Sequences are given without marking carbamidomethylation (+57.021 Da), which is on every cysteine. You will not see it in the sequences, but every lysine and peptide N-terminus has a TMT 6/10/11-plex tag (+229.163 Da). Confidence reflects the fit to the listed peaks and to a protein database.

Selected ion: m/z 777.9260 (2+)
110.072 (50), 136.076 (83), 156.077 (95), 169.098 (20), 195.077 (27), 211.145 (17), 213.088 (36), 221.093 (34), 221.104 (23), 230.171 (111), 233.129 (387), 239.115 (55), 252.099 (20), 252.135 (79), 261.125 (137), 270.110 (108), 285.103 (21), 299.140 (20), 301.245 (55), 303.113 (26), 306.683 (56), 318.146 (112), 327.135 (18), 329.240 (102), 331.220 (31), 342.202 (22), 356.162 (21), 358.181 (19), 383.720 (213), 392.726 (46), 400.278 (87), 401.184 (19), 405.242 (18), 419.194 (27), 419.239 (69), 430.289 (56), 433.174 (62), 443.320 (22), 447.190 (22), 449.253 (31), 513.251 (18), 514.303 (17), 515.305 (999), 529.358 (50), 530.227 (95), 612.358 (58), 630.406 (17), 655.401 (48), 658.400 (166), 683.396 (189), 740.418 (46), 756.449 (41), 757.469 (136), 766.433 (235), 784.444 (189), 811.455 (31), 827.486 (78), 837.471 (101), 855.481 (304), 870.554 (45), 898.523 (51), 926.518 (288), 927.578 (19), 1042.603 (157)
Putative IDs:
  TVVEVIGDPLM[Oxidation]H (strong, 90%)
Elemental formula: C66[13C]4H116N15[15N]O21S; Calculated mass: 1553.8326 Da; Mass error: +3.1 ppm; Cleavages seen: 10 of 11; Taxon: Desulfitobacterium hafniense
Peaks accounted for: 658.400 b4; 1042.603 b8; 757.469 b5; 230.171 whole tag; 156.077 y1; 430.289 b2; 239.115 y2-CH4SO; 110.072 imm(H); 529.358 b3; 870.554 b6; 331.220 b1; 449.253 y4-CH4SO; 303.113 y2; 285.103 y2-H2O; 927.578 b7; 513.251 y4; 630.406 a4

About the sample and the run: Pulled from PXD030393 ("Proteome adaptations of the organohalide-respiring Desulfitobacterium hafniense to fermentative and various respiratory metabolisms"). Sample origin: Desulfitobacterium hafniense DCB-2. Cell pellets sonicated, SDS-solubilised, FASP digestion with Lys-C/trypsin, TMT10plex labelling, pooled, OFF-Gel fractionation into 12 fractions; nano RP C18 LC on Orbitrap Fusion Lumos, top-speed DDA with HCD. The peptides come from proteins digested with trypsin. Fragment spectra were generated by HCD and measured on Orbitrap Fusion Lumos.